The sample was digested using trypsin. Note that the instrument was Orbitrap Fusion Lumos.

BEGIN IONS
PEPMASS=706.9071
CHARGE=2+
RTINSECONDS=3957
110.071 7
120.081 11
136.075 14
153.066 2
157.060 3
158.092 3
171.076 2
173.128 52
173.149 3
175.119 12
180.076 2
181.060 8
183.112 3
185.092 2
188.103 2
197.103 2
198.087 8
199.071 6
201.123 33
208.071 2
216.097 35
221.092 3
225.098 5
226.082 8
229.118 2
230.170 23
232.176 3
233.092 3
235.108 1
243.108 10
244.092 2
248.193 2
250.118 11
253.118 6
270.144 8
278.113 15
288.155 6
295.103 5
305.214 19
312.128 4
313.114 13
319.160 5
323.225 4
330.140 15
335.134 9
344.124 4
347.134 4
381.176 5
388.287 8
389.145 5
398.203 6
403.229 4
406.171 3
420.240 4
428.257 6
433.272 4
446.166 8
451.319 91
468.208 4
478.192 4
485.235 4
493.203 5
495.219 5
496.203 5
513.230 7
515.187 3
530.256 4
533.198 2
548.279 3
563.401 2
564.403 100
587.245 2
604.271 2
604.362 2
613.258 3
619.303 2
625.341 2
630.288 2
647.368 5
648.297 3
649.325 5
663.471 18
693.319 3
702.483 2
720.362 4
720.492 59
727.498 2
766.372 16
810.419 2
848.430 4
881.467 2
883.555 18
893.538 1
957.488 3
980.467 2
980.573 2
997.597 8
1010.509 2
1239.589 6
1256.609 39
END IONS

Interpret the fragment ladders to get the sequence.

At charge 2+, a precursor m/z of 706.9071 gives a neutral mass of 1411.800 Da.

y ions in order from the C-terminus, measured from water plus a proton (19.018):
y1 451.319: +432.301 = K(+304.21)
y2 564.403: +113.084 = L/I
y3 663.471: +99.068 = V
y4 720.492: +57.021 = G
y5 883.555: +163.063 = Y
y6 997.597: +114.042 = N
Last y -> MH+ (whole peptide): 415.21 = unidentified residues

From the N-terminus, the b series, with one proton (1.007) as its origin:
b2 201.123: +200.116 = possibly L/I + S, or T + V (order not shown)
b3 288.155: +87.032 = S
b5 530.256: +242.101 = possibly N + Q (order not shown)
b6 693.319: +163.063 = Y

Given the precursor mass, the b ion at 288.155 and the y ion at 997.597 break bonds that are 128.06 apart: Q

Result: <200.116>SQNYGVLK[TMTpro], incomplete where a mass is shown. I and L are not distinguished.

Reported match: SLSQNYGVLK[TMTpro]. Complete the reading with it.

200.116 = SL (calculated 200.116)
Peptide mass: 1411.800 Da (calculated).

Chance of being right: 0.99
Interpreted peaks: {"y2+": 564.40, "y1+": 451.32, "y4+": 720.49, "a2+": 173.13, "internal-SQ": 216.10, "b2+": 201.12, "whole tag": 305.21, "y5+": 883.56, "y3+": 663.47, "internal-SQN": 330.14, "internal-NY": 278.11, "immonium Y": 136.08, "internal-NY-CO": 250.12, "internal-QN": 243.11, "internal-NYG": 335.13, "y6+": 997.60, "b3-H2O+": 270.14, "internal-SQ-H2O": 198.09, "b5-NH3+": 513.23, "b3+": 288.16, "b4-H2O+": 398.20, "internal-SQNY": 493.20, "internal-SQN-H2O": 312.13, "b5+": 530.26, "b2-H2O+": 183.11, "internal-YG": 221.09, "internal-QNY": 406.17, "b6+": 693.32, "y6-NH3+": 980.57, "y4-H2O+": 702.48, "internal-SQ-CO": 188.10}